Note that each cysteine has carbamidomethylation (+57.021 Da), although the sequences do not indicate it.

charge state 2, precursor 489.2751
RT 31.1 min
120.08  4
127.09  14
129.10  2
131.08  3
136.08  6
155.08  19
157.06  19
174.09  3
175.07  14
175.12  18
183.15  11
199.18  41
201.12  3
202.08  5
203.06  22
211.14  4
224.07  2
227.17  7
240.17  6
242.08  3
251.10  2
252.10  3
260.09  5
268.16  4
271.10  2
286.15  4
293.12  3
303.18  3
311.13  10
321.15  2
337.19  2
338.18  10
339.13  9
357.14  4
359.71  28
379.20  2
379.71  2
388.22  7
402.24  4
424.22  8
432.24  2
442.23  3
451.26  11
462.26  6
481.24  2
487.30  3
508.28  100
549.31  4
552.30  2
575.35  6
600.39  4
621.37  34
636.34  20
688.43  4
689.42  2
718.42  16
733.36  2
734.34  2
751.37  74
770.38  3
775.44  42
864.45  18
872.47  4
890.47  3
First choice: IIDSFVQR
Assignment confidence: secure, 99%
Could also be: none close
Mods: none; Formula: C44H72N12O13; Calculated monoisotopic mass: 976.5342 Da; Precursor error: +1.5 ppm; Intensity explained: 30%; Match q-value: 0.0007; Precursor neutral mass: 976.536 Da; Residues the ladder does not order: none
Annotated peaks: 175.12 y1 | 303.18 y2 | 402.24 y3 | 549.31 y4 | 636.34 y5 | 751.37 y6 | 864.45 y7 | 227.17 b2 | 286.15 y2-NH3 | 733.36 y6-H2O | 734.34 y6-NH3 | 424.22 y7-NH3^2 | 199.18 a2 | 120.08 imm. F

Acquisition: Sample species: Caenorhabditis elegans. Sample details: material: embryos; treatment: heat stress (26 °C); extract: GFP-Trap immunoprecipitation. The protein sample was treated with trypsin for digestion. Fragment spectra were generated by HCD and measured on Orbitrap Exploris 480.